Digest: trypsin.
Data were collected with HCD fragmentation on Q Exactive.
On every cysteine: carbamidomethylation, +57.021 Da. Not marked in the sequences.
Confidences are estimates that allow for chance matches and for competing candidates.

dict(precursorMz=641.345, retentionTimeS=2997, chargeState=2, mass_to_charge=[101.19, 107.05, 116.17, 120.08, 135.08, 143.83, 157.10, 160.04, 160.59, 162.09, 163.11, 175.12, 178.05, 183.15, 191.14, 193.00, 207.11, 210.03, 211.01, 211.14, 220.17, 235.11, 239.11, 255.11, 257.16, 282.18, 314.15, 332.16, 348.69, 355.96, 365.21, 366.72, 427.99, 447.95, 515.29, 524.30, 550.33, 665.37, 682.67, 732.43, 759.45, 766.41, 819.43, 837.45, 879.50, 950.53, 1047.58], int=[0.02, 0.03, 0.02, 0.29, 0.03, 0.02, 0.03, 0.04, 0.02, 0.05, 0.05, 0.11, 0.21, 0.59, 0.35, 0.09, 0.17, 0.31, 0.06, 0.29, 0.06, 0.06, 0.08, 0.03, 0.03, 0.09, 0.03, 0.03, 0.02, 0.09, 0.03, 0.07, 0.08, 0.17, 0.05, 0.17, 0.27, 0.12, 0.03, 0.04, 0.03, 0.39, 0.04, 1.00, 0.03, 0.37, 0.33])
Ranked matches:
1. FSPLATDYIVR, firm, 99%
Explained intensity: 68%
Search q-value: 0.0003
Marked peaks:
m/z 120.08: immonium F
m/z 175.12: y1
m/z 183.15: internal PL-28
m/z 207.11: a2
m/z 211.14: internal PL
m/z 235.11: b2
m/z 257.16: y2-17
m/z 282.18: internal PLA
m/z 314.15: b3-18
m/z 332.16: b3
m/z 515.29: y9-18^2
m/z 524.30: y9^2
m/z 550.33: y4
m/z 665.37: y5
m/z 766.41: y6
m/z 819.43: y7-18
m/z 837.45: y7
m/z 950.53: y8
m/z 1047.58: y9